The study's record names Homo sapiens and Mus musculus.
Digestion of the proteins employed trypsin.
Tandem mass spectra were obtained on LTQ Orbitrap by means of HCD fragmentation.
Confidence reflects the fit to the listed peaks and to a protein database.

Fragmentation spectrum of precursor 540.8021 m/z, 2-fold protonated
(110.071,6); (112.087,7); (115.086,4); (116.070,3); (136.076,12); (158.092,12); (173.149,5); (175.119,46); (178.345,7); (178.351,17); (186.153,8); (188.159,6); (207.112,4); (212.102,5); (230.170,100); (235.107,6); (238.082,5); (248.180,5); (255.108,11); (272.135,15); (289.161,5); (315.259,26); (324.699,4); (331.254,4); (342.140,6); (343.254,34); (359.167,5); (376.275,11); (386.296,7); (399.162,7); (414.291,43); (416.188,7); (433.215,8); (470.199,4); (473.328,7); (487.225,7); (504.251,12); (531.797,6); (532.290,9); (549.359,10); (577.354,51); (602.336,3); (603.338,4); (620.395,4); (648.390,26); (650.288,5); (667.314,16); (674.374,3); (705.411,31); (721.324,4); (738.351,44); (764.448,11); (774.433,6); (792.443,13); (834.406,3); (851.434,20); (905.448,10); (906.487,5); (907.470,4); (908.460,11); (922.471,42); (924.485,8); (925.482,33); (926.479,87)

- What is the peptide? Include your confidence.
  [TMT6plex]-LAYAGSNR
ID confidence: 99%

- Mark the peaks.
  imm R-NH3: 112.087
imm Y: 136.076
y1-NH3: 158.092
y1: 175.119
internal-AY-CO: 207.112
intact tag: 230.170
internal-AY: 235.107
y2-NH3: 272.135
y2: 289.161
a1: 315.259
b1: 343.254
y3-NH3: 359.167
a2: 386.296
b2: 414.291
y4-NH3: 416.188
y4: 433.215
y5-NH3: 487.225
y5: 504.251
parent-H2O++: 531.797
parent-NH3++: 532.290
a3: 549.359
b3: 577.354
a4: 620.395
b4: 648.390
y6-NH3: 650.288
y6: 667.314
b5: 705.411
y7-NH3: 721.324
y7: 738.351
a6: 764.448
b6-H2O: 774.433
b6: 792.443
b7: 906.487